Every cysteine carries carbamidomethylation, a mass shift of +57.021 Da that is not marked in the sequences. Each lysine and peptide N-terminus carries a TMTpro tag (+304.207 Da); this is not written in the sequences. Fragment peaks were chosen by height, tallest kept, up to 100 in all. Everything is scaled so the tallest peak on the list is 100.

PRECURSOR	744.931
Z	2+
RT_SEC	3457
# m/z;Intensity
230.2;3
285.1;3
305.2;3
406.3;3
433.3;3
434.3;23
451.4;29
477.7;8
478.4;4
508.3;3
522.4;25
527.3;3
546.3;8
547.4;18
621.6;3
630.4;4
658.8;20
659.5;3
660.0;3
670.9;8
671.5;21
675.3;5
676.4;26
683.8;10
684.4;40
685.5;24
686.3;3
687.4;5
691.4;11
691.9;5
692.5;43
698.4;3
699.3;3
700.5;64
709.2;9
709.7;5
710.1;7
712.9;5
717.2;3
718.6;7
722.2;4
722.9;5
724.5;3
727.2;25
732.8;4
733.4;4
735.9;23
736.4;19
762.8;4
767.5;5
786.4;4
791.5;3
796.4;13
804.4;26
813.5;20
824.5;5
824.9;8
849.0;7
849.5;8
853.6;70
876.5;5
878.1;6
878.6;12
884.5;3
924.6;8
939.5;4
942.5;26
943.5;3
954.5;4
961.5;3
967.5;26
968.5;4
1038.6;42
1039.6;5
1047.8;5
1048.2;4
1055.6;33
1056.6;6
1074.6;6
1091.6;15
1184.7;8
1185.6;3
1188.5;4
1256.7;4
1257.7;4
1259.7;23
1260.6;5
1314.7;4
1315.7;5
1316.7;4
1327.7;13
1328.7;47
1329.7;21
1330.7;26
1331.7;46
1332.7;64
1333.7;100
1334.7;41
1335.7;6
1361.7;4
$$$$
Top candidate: EIEQYAK
Match confidence: 99%
Alternative assignments: nothing close
Modified residues: only the fixed ones
Chemical formula: C55[13C]14H111N11[15N]4O20
Monoisotopic mass: 1487.8481 Da
Matched intensity: 29%
From protein: Arylsulfatase regulatory protein (KY5_4388, A0A291QD19)
Position in protein: 37-43
Precursor neutral mass: 1487.847 Da
Peak identities: 1038.6 [b6], 1055.6 [y6], 451.4 [y1], 804.4 [b4], 942.5 [y5], 967.5 [b5], 676.4 [b3], 522.4 [y2], 685.5 [y3], 735.9 [precursor-H2O²⁺], 434.3 [b1], 813.5 [y4], 547.4 [b2], 796.4 [y4-NH3], 924.6 [y5-H2O], 1056.6 [y6 isotope], 1039.6 [b6 isotope], 968.5 [b5 isotope], 939.5 [a5], 786.4 [b4-H2O], 433.3 [y1-H2O], 943.5 [y5 isotope], 406.3 [a1], 686.3 [y3 isotope]

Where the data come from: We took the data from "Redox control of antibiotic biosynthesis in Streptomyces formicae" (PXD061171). Organism: Streptomyces formicae. The sample: material: whole-cell biomass; medium: SFM agar; time: 5 days growth. Digestion protease: trypsin. How were the spectra acquired? On Orbitrap Eclipse, using CID. MS2 resolution: low (0.5 m/z tolerance).